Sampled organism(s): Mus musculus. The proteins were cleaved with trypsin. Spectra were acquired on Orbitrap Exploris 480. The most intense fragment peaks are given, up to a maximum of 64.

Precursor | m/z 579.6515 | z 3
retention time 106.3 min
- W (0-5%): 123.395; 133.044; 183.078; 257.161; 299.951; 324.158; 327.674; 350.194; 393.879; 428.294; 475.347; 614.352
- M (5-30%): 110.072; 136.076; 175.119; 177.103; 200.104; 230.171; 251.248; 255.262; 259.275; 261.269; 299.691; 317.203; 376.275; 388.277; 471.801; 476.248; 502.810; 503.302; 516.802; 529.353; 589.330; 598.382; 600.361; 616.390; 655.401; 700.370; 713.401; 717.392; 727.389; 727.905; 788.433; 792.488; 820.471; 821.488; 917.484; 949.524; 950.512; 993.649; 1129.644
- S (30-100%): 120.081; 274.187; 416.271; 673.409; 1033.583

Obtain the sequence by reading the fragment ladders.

The precursor at m/z 579.6515, charge 3+, has a neutral mass of 1735.933 Da.

From the C-terminus, the y series, with water plus one proton (19.018) as its origin:
y1 175.119: +156.101 = R
y2 274.187: +99.068 = V
y4 476.248: +202.061 = a gap, perhaps A + M, or D + S
y5 589.330: +113.082 = L/I
y6 717.392: +128.062 = Q
y7 788.433: +71.041 = A
y8 917.484: +129.051 = E
MH+ minus the last y ion: 819.46 = a gap, not read here

b-ion series, N-terminus onward, starting at 1.007 (a proton):
b1 317.203: +316.196 = S with the terminal +229.16
b2 416.271: +99.068 = V
b3 529.353: +113.082 = L/I
b4 616.390: +87.037 = S
b5 673.409: +57.019 = G
b6 820.471: +147.062 = F
b7 949.524: +129.053 = E

That gives (tmt)-SVLSGFEAQL[gap 202.061]VR; these steps do not settle the rest. L is written for L/I.

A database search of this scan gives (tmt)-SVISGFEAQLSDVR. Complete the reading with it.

202.061 = SD (calculated 202.059)
The whole peptide comes to 1735.931 Da, against 1735.933 measured.

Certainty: very high
Identified fragments: 120.081 is immonium F | 673.409 is b5+ | 274.187 is y2+ | 416.271 is b2+ | 616.390 is b4+ | 529.353 is b3+ | 175.119 is y1+ | 820.471 is b6+ | 792.488 is a6+ | 788.433 is y7+ | 230.171 is cleaved tag | 655.401 is b5-H2O+ | 476.248 is y4+ | 589.330 is y5+ | 200.104 is AQ internal | 317.203 is b1+ | 717.392 is y6+ | 388.277 is a2+ | 917.484 is y8+ | 949.524 is b7+ | 700.370 is y6-NH3+ | 598.382 is b4-H2O+ | 257.161 is y2-NH3+ | 350.194 is y6-H2O++